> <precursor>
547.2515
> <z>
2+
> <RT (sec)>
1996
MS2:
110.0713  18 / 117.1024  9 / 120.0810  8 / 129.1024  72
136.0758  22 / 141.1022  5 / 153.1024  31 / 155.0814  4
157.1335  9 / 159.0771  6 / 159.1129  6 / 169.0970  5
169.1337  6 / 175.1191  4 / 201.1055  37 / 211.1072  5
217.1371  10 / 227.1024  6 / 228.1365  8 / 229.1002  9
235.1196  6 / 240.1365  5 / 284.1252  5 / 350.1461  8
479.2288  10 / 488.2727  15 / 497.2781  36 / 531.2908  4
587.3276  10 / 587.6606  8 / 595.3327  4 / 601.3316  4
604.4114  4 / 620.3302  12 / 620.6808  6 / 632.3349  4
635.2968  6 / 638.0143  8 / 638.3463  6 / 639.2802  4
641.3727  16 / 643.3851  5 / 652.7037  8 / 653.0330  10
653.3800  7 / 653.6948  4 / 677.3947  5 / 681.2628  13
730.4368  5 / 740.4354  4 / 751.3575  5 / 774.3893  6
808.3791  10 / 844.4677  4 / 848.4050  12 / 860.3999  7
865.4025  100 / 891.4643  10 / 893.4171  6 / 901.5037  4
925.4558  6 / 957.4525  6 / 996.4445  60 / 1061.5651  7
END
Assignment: PMGGMMVRQS
Match probability: 0.99
Theoretical neutral mass: 1092.4878 Da; Precursor error: +0.6 ppm; Cleavages seen: 5 of 9; Protein's organism: Homo sapiens; Residues whose order the peaks leave open: M5-R8, Q9-S10
Ions assigned:
| m/z | ion |
|---|---|
| 865.40 | y8 |
| 996.44 | y9 |
| 201.11 | a2 |
| 808.38 | y7 |
| 229.10 | b2 |
| 860.40 | b8 |
| 751.36 | y6 |

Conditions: The study covers Escherichia coli and Homo sapiens. Experimental condition: strain: A549; material: cells. Digestion enzyme: none used. The peptide ions were fragmented by HCD; the mass spectrometer was Orbitrap Exploris 480.